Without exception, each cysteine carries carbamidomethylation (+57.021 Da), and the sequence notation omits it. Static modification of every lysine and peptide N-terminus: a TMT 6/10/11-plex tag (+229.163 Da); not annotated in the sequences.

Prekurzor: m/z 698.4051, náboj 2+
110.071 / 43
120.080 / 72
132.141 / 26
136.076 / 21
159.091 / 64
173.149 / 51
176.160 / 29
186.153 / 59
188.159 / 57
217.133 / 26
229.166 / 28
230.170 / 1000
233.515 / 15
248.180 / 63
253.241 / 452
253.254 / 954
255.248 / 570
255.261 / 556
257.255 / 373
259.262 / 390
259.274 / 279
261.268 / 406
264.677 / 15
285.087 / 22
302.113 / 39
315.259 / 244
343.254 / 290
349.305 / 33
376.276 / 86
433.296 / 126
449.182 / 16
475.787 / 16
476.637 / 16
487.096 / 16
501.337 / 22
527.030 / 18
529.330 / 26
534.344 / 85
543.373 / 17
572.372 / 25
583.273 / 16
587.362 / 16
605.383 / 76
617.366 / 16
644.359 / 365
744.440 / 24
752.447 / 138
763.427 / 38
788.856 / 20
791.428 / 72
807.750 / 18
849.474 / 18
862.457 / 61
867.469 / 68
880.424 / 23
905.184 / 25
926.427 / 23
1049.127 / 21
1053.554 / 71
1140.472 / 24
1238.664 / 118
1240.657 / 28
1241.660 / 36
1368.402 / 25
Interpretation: IWDFATGK
Reliability: very strong
Other possibilities: none close
Mods: only the fixed ones; Formula: C61[13C]8H104N12[15N]2O16; Calculated mass: 1394.7964 Da; Share of listed intensity explained: 37%; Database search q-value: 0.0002; Taxon: Mytilus galloprovincialis; Observed mass: 1394.796 Da; Stretches of unproven order: none
Peaks accounted for: immonium F (120.080); immonium W (159.091); cleaved tag (230.170); a1 (315.259); b1 (343.254); y1 (376.276); y2 (433.296); internal WDF (449.182); a2 (501.337); b2 (529.330); y3 (534.344); y4-H2O (587.362); y4 (605.383); b3 (644.359); y5 (752.447); a4 (763.427); b4 (791.428); y6-H2O (849.474); b5 (862.457); y6 (867.469); y7 (1053.554)

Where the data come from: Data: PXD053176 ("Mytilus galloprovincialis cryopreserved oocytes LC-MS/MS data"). The sample derives from Mytilus galloprovincialis. Sample conditions: material: oocytes; multiplexed conditions: seawater control, DMSO 1.5 M, ethylene glycol 1.5 M, each cryoprotectant with flash freezing or monitored slow freezing; fraction: 7. Proteins were proteolysed with trypsin. Source instrument: LTQ Orbitrap Elite.